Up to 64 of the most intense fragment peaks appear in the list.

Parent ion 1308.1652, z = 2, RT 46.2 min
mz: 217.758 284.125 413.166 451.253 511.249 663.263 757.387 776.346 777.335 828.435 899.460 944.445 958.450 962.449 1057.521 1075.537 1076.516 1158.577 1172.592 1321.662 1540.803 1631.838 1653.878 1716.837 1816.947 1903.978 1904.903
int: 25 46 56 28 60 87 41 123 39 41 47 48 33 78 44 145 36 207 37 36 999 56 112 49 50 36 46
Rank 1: SLVPADQ[+0.9840]SYIPTGLTTAAAFVYNSK, moderate
Precursor neutral mass: 2614.316 Da
Fragment ions: 284.125 int. PAD, 413.166 int. PADQ[+0.9840], 511.249 y4, 663.263 int. PADQ[+0.9840]SY, 757.387 y6, 828.435 y7, 899.460 y8, 944.445 b9-18, 962.449 b9, 1057.521 b10-18, 1075.537 b10, 1158.577 y22^2+, 1172.592 b11, 1540.803 y15, 1653.878 y16, 1716.837 b17, 1816.947 y17, 1903.978 y18

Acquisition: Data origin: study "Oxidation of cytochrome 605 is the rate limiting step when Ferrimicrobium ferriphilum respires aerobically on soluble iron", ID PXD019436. Species: Ferrimicrobium acidiphilum DSM 19497. Experimental condition: strain: DSM 19497; material: cells. Digested with trypsin. Precursors were fragmented using HCD; instrument: Orbitrap Fusion.